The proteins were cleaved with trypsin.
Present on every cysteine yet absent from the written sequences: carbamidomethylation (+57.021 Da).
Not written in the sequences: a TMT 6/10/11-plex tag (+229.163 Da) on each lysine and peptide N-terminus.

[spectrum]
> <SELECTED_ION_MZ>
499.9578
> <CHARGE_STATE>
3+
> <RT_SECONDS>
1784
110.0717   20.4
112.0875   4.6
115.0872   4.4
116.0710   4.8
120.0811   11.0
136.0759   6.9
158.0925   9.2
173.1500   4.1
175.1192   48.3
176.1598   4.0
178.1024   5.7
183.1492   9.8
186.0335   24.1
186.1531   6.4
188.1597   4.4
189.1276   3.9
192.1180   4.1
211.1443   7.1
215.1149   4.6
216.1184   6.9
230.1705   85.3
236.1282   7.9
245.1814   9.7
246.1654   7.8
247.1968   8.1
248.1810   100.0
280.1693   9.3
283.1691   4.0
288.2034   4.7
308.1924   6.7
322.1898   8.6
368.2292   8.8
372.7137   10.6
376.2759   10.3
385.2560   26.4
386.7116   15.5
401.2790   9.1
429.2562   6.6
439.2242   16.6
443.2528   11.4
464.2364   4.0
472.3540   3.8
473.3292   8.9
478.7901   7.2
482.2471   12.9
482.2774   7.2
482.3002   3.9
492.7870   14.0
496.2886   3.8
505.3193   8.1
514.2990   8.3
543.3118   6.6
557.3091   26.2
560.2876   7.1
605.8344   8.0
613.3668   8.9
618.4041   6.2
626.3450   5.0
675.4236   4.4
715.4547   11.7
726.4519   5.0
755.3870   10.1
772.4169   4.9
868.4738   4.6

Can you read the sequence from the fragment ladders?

The uncharged mass of the precursor at m/z 499.9578 (3+) is 1496.852 Da.

y ladder, read from the C-terminal end, beginning with water plus a proton (19.018):
y1 175.1192: +156.1014 = R
y2 288.2034: +113.0842 = L/I
y3 385.2560: +97.0526 = P
y4 514.2990: +129.0430 = E
y5 613.3668: +99.0678 = V
y6 726.4519: +113.0851 = L/I
Difference between MH+ and the last y ion: 771.41 = a gap, not read here

From these steps alone: <gap 771.41>LVEPLR. Leu and Ile weigh the same, so both are written L.

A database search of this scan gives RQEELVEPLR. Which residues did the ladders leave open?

[TMT6plex]-RQEE weighs 771.408, for the gap of 771.41.
The peptide's calculated mass is 1496.851 Da.

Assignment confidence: almost certain
Fragment annotation:
imm. R-NH3 112.0875
y1-NH3 158.0925
y1 175.1192
tag ion 230.1705
y2 288.2034
b3^2 322.1898
y3-NH3 368.2292
y3 385.2560
b4^2 386.7116
b5^2 443.2528
b6^2 492.7870
y4-H2O 496.2886
y4 514.2990
b7^2 557.3091
b8^2 605.8344
y5 613.3668
b3-NH3 626.3450
y6 726.4519
b4-NH3 755.3870
b4 772.4169
b5-NH3 868.4738